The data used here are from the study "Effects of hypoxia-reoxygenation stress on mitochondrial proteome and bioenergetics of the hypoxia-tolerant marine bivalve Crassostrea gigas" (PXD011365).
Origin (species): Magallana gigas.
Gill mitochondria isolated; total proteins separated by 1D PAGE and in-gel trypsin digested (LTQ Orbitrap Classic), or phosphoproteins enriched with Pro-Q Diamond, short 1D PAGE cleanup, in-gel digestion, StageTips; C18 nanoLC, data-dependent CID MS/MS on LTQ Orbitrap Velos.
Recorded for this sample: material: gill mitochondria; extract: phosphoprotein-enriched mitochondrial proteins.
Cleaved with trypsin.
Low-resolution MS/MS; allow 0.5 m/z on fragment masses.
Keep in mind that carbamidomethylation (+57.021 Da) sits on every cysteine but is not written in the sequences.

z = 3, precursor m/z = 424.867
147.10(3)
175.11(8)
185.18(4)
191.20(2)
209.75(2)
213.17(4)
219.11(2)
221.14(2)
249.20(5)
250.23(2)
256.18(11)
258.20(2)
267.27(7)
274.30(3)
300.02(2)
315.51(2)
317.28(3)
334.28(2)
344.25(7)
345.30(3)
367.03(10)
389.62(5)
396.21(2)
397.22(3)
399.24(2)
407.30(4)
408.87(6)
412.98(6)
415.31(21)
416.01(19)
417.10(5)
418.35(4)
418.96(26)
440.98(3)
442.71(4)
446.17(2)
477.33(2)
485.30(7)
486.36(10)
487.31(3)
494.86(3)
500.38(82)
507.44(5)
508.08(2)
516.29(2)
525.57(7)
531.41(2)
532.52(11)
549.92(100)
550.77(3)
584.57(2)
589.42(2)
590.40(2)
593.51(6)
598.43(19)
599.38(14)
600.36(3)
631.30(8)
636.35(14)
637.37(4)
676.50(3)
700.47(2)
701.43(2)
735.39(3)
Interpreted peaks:
500.38	y8++
367.03	y9+++ +V
256.18	b3-H2O
147.10	a2
175.11	y1 or b2
549.92	y9++ or b10++
418.96	prec-H2O+++
Matches: {"SSVFGFDDKDR": "99%"}
Modifications: none
Molecular formula: C55H81N15O20
Monoisotopic mass: 1271.5782 Da
Bonds covered: 2 of 10
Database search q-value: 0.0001
Protein match: Major vault protein (CGI_10024475, K1QQR1)
Stretches of unproven order: F4-R11